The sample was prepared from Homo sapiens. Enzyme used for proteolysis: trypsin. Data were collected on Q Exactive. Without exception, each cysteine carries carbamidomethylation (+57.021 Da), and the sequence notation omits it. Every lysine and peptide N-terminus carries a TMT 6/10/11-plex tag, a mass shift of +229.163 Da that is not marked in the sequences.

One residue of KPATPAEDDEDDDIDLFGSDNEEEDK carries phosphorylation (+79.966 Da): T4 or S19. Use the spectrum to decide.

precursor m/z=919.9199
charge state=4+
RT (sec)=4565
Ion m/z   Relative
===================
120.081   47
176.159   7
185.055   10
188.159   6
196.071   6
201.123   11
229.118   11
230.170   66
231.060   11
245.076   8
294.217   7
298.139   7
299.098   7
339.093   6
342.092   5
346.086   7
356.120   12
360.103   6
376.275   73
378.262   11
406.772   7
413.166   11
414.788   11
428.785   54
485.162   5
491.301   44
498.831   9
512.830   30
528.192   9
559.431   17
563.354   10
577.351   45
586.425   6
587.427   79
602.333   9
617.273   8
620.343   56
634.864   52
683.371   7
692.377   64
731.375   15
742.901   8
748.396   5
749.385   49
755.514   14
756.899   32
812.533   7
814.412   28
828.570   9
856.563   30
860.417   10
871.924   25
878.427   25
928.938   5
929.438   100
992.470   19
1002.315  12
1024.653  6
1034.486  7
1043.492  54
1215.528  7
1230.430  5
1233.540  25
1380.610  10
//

The site is S19, that is, KPATPAEDDEDDDIDLFGS(ph)DNEEEDK. For b4(2+) at 428.785, b9(2+) at 692.377 and b13(2+) at 929.438, S19 gives a match and placement on T4 gives none.

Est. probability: 0.99
Fragment annotation:
m/z 376.275: y1 +K
m/z 491.301: y2 +D
m/z 620.343: y3 +E
m/z 749.385: y4 +E
m/z 878.427: y5 +E
m/z 992.470: y6 +N
m/z 587.427: b1 +K
m/z 294.217: b1(2+)
m/z 755.514: b3 +PA
m/z 378.262: b3(2+)
m/z 856.563: b4 +T
m/z 428.785: b4(2+)
m/z 1024.653: b6 +PA
m/z 512.830: b6(2+)
m/z 577.351: b7(2+) +E
m/z 634.864: b8(2+) +D
m/z 692.377: b9(2+) +D
m/z 756.899: b10(2+) +E
m/z 814.412: b11(2+) +D
m/z 871.924: b12(2+) +D
m/z 929.438: b13(2+) +D
m/z 1043.492: b15(2+) +ID
m/z 602.333: y3-18
m/z 731.375: y4-18
m/z 860.417: y5-18
m/z 1233.540: y9-98
m/z 617.273: y9-98(2+)
m/z 1380.610: y10-98
m/z 683.371: b9-18(2+)
m/z 1034.486: b15-18(2+)
m/z 559.431: a1
m/z 828.570: a4
m/z 201.123: internal DI-28
m/z 229.118: internal DI
m/z 231.060: internal DD
m/z 245.076: internal ED
m/z 298.139: internal PAE
m/z 342.092: internal EDD-18
m/z 346.086: internal DDD
m/z 360.103: internal EDD
m/z 413.166: internal PAED
m/z 528.192: internal PAEDD
m/z 120.081: Imm-F
m/z 230.170: intact tag